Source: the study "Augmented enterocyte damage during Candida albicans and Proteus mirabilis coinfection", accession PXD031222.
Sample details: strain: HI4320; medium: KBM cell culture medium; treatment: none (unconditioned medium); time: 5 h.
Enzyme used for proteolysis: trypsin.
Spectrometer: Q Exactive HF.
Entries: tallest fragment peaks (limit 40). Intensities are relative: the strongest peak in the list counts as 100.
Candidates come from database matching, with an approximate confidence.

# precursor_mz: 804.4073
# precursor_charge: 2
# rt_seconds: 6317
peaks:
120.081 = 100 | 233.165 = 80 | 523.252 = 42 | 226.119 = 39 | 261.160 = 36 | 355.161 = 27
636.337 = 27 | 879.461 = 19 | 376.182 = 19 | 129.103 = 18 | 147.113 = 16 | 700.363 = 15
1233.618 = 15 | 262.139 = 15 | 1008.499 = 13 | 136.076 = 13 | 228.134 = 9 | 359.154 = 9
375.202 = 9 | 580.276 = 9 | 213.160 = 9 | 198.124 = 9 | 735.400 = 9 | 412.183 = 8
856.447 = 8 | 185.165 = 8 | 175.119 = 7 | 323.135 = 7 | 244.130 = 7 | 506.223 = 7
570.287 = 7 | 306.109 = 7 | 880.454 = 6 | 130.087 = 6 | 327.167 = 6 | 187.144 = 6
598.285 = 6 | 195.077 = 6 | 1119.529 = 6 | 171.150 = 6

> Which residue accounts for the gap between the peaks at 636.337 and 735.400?
The distance between the peaks is 99.063, which fits the residue mass of valine (V), 99.068.

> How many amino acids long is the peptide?
Residue count: 14.

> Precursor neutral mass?
With 1.00728 as the proton mass, (m/z − 1.00728) × 2 = 1606.800 Da.

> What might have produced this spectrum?
FLNPQEGSVIFNDK, high, 99%

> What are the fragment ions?
120.081 immonium F | 129.103 y1-H2O | 130.087 y1-NH3 | 147.113 y1 | 185.165 int VI-CO | 198.124 int PQ-CO | 213.160 int VI | 226.119 int PQ | 228.134 int LN | 233.165 a2 | 244.130 y2-H2O | 261.160 b2 | 262.139 y2 | 355.161 int PQE | 359.154 y3-NH3 | 375.202 b3 | 376.182 y3 | 412.183 int PQEG | 506.223 y4-NH3 | 523.252 y4 | 598.285 int PQEGSV | 636.337 y5 | 735.400 y6 | 879.461 y8 | 1008.499 y9 | 1119.529 y10-NH3 | 1233.618 y11

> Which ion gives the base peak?
That's immonium F at m/z 120.081, in other words the immonium ion of phenylalanine.